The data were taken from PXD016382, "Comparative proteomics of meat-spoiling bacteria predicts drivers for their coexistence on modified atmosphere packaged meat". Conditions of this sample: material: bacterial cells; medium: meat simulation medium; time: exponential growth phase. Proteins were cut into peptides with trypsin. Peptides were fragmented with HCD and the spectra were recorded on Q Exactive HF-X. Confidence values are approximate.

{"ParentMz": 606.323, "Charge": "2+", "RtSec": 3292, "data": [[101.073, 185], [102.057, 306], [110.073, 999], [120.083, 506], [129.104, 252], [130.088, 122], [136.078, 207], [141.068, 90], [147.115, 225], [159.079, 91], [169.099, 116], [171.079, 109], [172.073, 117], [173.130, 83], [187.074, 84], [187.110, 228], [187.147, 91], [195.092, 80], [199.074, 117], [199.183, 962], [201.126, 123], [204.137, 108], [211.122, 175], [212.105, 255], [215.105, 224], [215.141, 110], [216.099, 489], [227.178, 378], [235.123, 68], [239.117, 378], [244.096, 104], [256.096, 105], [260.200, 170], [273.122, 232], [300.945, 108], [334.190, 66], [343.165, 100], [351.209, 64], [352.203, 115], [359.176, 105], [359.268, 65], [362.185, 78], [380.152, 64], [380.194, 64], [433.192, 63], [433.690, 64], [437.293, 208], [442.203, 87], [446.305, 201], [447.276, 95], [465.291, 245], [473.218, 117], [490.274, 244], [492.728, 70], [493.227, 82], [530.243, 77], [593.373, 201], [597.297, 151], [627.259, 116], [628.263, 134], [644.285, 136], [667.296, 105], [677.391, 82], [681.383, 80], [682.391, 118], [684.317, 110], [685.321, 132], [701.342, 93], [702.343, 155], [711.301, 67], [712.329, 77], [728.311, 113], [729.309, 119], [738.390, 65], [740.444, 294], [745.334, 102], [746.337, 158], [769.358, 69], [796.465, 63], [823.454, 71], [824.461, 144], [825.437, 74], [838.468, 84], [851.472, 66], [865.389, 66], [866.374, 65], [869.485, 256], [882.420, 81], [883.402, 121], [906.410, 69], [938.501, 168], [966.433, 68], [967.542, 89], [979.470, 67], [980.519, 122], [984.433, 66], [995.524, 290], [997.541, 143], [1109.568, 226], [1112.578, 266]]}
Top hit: VDQEFFSVLK (confidence 90%)
Modified residues: none; Formula: C57H86N12O17; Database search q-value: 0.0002; Source protein: HTH-type transcriptional regulator SarZ (KII88_07960, A0AB35G0I3); Position in protein: 125-134
Interpreted peaks: 120.083 is F immonium; 102.057 is E immonium; 740.444 is y6; 1112.578 is y9; 869.485 is y7; 129.104 is y1-H2O; 490.274 is y8-H2O++; 187.110 is a2; 147.115 is y1; 215.105 is b2; 446.305 is y4; 593.373 is y5; 101.073 is Q immonium; 260.200 is y2; 997.541 is y8; 980.519 is y8-NH3; 130.088 is y1-NH3; 343.165 is b3; 851.472 is y7-H2O; 359.268 is y3